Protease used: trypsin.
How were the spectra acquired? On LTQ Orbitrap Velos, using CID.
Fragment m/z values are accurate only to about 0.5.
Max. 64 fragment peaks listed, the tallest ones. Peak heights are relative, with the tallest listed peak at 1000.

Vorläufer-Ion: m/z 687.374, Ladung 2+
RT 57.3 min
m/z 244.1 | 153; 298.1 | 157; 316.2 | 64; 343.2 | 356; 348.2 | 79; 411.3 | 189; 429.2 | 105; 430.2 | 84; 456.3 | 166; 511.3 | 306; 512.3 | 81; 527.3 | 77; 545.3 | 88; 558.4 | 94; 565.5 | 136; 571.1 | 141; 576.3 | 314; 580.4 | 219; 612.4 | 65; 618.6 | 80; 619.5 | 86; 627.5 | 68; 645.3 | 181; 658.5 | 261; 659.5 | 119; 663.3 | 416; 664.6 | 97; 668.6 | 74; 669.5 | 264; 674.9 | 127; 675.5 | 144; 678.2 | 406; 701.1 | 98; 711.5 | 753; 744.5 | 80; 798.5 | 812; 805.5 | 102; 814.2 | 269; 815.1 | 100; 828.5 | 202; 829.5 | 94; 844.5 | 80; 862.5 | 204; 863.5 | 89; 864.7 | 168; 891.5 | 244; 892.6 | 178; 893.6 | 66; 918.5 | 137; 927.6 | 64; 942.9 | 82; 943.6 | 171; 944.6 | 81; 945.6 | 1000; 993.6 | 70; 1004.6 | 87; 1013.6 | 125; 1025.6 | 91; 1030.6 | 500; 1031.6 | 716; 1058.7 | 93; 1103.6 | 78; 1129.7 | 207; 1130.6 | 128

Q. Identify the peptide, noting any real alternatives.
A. DVTLFSPSALPAR - 0.99

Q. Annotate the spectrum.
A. {"y3 +PAR": 343.2, "y4 +L": 456.3, "y5 +A": 527.3, "y7 +PS": 711.5, "y8 +S": 798.5, "y9 +F": 945.6, "y10 +L": 1058.7, "y11 2+ +T": 580.4, "b3 +DVT": 316.2, "b4 +L": 429.2, "b5 +F": 576.3, "b6 +S": 663.3, "b9 +PSA": 918.5, "b10 +L": 1031.6, "y9-H2O": 927.6, "b3-H2O": 298.1, "b4-H2O": 411.3, "b5-H2O": 558.4, "b6-H2O": 645.3, "b10-H2O": 1013.6, "prec-H2O 2+": 678.2}

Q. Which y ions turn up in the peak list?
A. y3, y4, y5, y7, y8, y9, y10 and y11.